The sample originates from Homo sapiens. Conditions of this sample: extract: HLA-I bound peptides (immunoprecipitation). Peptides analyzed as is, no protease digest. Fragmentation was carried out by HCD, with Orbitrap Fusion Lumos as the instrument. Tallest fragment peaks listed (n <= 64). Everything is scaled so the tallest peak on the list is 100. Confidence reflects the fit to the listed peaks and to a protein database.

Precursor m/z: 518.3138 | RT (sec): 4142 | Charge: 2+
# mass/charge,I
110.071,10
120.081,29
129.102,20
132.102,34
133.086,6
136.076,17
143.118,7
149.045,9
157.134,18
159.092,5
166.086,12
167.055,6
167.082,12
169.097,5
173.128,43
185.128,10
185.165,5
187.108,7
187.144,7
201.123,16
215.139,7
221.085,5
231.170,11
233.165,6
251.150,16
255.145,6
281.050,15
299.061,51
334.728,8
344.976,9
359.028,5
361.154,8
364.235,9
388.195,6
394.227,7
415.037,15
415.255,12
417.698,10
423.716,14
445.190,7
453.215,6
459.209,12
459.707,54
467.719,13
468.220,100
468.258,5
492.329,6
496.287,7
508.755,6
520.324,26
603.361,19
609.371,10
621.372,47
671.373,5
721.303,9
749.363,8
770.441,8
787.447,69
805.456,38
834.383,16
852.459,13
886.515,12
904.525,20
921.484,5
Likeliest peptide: LHLGVTPSVI
How sure: secure, 99%
Theoretical neutral mass: 1034.6124 Da
Share of listed intensity explained: 33%
Protein's organism: Homo sapiens
Observed mass: 1034.613 Da
Residues whose order the peaks leave open: L1-H2, G4-V5, P7-S8
Fragment ions: imm H (110.071), y1 (132.102), y2 (231.170), b2 (251.150), b3 (364.235), b8-H2O^2+ (394.227), y4 (415.255), a5 (492.329), b5 (520.324), b6-H2O (603.361), b6 (621.372), b8-H2O (787.447), b8 (805.456), b9-H2O (886.515), b9 (904.525)